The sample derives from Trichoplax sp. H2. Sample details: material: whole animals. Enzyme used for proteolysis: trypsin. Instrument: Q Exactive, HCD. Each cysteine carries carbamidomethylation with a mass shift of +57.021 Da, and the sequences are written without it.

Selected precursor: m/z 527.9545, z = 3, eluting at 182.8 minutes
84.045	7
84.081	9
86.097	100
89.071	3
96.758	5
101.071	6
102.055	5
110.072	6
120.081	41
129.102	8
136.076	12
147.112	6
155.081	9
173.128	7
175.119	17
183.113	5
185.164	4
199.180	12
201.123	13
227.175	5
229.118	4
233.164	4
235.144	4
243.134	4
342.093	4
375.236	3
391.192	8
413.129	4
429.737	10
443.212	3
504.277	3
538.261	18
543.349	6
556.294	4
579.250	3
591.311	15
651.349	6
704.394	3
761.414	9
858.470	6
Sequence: IIEEAPAPGLSESIR
Confidence: 99%
PTMs: none | Mass error: +0.4 ppm | Explained intensity: 60% | Cleavages seen: 9 of 14 | Measured neutral mass: 1580.842 Da | Order taken from the database: E3-A5, P6-A7, S13-I14
Ions assigned: 175.119 y1, 375.236 y3, 504.277 y4, 591.311 y5, 704.394 y6, 761.414 y7, 858.470 y8, 429.737 y8(2+), 227.175 b2, 556.294 b5, 199.180 a2, 155.081 internal PG, 173.128 internal LS-CO, 183.113 internal LS-H2O, 201.123 internal LS, 243.134 internal IE, 443.212 internal IEEA, 84.045 immonium E-H2O, 86.097 immonium L/I, 102.055 immonium E